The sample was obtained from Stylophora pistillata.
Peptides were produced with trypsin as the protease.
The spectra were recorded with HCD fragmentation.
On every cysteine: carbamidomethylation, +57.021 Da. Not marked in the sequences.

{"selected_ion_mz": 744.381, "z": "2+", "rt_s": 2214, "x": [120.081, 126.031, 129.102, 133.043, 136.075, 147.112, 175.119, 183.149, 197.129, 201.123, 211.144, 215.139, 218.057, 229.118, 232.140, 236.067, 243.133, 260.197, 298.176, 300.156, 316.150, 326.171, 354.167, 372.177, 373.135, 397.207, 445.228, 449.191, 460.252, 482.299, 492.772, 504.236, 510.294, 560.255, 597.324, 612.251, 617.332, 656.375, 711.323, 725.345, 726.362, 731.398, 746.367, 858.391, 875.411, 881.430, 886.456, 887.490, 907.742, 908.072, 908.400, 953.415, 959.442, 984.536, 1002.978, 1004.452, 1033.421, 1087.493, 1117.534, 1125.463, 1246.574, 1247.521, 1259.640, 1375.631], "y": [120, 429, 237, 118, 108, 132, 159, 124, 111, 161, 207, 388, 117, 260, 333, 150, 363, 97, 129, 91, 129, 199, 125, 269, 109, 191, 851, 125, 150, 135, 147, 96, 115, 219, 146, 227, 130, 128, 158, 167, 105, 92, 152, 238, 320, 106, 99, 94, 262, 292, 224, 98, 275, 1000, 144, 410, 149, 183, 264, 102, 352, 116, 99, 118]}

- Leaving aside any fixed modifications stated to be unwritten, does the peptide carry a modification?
  None.

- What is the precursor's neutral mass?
  1486.747 Da, found by subtracting 1.00728 from the m/z and multiplying the difference by 2.

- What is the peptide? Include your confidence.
  IDSSTPGVNELDLK, 99%

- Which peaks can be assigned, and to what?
  147.112 y1, 260.197 y2, 731.398 y6, 887.490 y8, 984.536 y9, 492.772 y9 2+, 1259.640 y12, 229.118 b2, 316.150 b3, 504.236 b5, 129.102 y1-H2O, 201.123 a2

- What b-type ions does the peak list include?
  b2, b3 and b5.

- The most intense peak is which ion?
  The m/z 984.536 peak is y9, meaning the last 9 residues (PGVNELDLK), charge 1+.

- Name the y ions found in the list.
  y1, y2, y6, y8, y9 and y12.

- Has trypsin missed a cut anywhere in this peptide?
  Missed sites: 0.